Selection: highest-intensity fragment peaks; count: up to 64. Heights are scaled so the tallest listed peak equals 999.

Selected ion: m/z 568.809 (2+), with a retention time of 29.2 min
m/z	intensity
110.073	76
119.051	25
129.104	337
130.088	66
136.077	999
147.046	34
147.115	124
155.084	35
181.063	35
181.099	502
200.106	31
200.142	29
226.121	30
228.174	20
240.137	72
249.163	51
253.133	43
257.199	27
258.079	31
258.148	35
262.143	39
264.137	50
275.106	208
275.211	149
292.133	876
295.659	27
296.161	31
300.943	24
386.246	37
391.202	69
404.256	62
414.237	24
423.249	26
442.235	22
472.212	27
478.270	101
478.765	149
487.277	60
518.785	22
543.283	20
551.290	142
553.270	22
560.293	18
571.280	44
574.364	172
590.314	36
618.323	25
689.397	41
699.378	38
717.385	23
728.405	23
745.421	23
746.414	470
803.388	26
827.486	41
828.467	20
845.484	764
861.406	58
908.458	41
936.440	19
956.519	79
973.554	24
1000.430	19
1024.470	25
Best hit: YQVGDGIEKK
P(correct): 99%
Modifications: none
Explained intensity: 74%
Cleavages seen: 8 of 9
Neutral mass: 1135.603 Da
Order not fixed by the main ion series: G6-I7
Labelled peaks:
110.073	76	none
119.051	25	none
129.104	337	y1-H2O
130.088	66	y1-NH3
136.077	999	imm. Y
147.046	34	none
147.115	124	y1
155.084	35	none
181.063	35	none
181.099	502	none
200.106	31	none
200.142	29	none
226.121	30	none
228.174	20	none
240.137	72	int. EK-H2O
249.163	51	none
253.133	43	none
257.199	27	y2-H2O
258.079	31	none
258.148	35	int. EK
262.143	39	none
264.137	50	a2
275.106	208	b2-NH3
275.211	149	y2
292.133	876	b2
295.659	27	none
296.161	31	none
300.943	24	none
386.246	37	y3-H2O
391.202	69	b3
404.256	62	y3
414.237	24	y8-H2O^2
423.249	26	y8^2
442.235	22	none
472.212	27	none
478.270	101	y9-H2O^2
478.765	149	y9-NH3^2
487.277	60	y9^2
518.785	22	none
543.283	20	none
551.290	142	none
553.270	22	none
560.293	18	prec-NH3^2
571.280	44	none
574.364	172	y5
590.314	36	none
618.323	25	none
689.397	41	y6
699.378	38	none
717.385	23	none
728.405	23	y7-H2O
745.421	23	none
746.414	470	y7
803.388	26	none
827.486	41	none
828.467	20	none
845.484	764	y8
861.406	58	none
908.458	41	none
936.440	19	none
956.519	79	y9-NH3
973.554	24	none
1000.430	19	none
1024.470	25	none

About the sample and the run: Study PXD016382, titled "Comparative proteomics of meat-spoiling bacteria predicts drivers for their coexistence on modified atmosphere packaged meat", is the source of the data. Conditions of this sample: material: bacterial cells; medium: meat simulation medium; time: exponential growth phase. Peptides were produced with trypsin as the protease. MS2 spectra: HCD, acquired on Q Exactive HF-X.